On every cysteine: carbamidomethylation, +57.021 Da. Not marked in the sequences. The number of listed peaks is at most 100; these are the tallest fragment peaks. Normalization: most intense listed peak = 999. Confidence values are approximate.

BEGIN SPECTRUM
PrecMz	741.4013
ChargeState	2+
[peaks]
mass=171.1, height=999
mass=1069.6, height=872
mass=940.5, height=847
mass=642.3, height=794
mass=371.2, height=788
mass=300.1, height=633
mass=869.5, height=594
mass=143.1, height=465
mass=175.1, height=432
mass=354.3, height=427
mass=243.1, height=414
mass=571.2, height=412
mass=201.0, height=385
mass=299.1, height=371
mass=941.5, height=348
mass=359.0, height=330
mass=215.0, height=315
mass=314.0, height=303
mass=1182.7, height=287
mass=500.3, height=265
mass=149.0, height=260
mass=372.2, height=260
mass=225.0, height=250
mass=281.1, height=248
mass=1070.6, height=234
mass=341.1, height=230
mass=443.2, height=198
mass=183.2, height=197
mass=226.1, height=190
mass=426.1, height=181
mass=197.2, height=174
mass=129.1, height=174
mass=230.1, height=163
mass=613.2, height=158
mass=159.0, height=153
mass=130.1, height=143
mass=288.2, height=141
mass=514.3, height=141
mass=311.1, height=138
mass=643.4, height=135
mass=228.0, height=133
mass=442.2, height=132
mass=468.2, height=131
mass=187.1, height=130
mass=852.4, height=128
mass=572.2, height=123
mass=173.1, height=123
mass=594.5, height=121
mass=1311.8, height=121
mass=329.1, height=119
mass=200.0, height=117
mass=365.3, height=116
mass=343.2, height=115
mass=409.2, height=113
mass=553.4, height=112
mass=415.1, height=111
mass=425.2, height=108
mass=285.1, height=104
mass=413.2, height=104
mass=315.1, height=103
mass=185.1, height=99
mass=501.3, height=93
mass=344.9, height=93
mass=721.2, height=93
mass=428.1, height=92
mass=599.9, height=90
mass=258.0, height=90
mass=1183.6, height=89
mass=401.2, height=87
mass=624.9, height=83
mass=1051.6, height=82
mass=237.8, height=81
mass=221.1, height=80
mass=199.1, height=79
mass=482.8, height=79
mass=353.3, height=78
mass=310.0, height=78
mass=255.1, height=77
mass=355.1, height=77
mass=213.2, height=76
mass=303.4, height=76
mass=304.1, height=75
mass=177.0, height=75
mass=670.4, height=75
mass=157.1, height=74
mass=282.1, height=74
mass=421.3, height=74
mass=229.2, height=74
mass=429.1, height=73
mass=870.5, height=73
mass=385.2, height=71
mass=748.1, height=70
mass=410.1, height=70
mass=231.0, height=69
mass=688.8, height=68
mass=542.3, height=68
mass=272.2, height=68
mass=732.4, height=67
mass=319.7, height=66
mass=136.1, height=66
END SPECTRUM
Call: VAELEAQVAAEPVR - 99%
PTMs: none
Calculated monoisotopic mass: 1480.7886 Da
Bonds covered: 10 of 13
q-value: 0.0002
Protein's organism: Rattus norvegicus
Stretches of unproven order: V1-A2, Q7-V8, P12-V13
Peak labels: a2 at 143.1, y1-H2O at 157.1, b2 at 171.1, y1 at 175.1, a3 at 272.2, b3 at 300.1, y3-H2O at 353.3, y3 at 371.2, y3+i at 372.2, a4 at 385.2, b4 at 413.2, y4 at 500.3, y4+i at 501.3, a5 at 514.3, b5 at 542.3, y5 at 571.2, y5+i at 572.2, b6 at 613.2, y6 at 642.3, y6+i at 643.4, precursor-H2O^2 at 732.4, y8-NH3 at 852.4, y8 at 869.5, y8+i at 870.5, y9 at 940.5, y9+i at 941.5, y10-H2O at 1051.6, y10 at 1069.6, y10+i at 1070.6, y11 at 1182.7, y11+i at 1183.6, y12 at 1311.8

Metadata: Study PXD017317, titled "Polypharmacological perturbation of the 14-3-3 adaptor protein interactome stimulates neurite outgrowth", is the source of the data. Organism: Rattus norvegicus. Conditions of this sample: material: cortical neuron lysate; time: 7 days in vitro; extract: GST-14-3-3 epsilon pull-down. Digestion protease: trypsin. The peptides were measured on Orbitrap Fusion. Fragment m/z values are accurate only to about 0.5.